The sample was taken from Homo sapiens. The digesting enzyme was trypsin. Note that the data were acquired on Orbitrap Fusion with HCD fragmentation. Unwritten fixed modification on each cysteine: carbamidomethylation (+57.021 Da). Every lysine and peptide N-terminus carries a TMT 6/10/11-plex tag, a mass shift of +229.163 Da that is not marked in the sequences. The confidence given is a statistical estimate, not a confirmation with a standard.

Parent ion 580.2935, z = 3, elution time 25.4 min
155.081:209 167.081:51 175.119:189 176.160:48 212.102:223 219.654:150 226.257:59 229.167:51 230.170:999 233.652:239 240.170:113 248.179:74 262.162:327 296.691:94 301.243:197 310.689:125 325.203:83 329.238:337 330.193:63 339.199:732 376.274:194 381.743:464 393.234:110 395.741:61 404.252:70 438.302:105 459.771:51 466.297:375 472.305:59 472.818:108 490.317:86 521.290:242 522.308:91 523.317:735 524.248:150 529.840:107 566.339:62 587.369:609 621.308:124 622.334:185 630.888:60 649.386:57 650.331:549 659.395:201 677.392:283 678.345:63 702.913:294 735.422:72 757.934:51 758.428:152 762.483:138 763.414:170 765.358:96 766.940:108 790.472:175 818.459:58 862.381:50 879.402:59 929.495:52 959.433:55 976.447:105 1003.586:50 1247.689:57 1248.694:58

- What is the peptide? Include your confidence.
  YQELPNSGPPHDR
Assignment confidence: confident, 99%

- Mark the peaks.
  [(175.119, "y(1)"), (230.170, "whole tag"), (393.234, "b(1)"), (521.290, "b(2)"), (524.248, "y(4)"), (621.308, "y(5)"), (622.334, "a(3)"), (650.331, "b(3)"), (735.422, "a(4)"), (763.414, "b(4)"), (765.358, "y(7)"), (862.381, "y(8)-17"), (879.402, "y(8)"), (959.433, "y(9)-17"), (976.447, "y(9)")]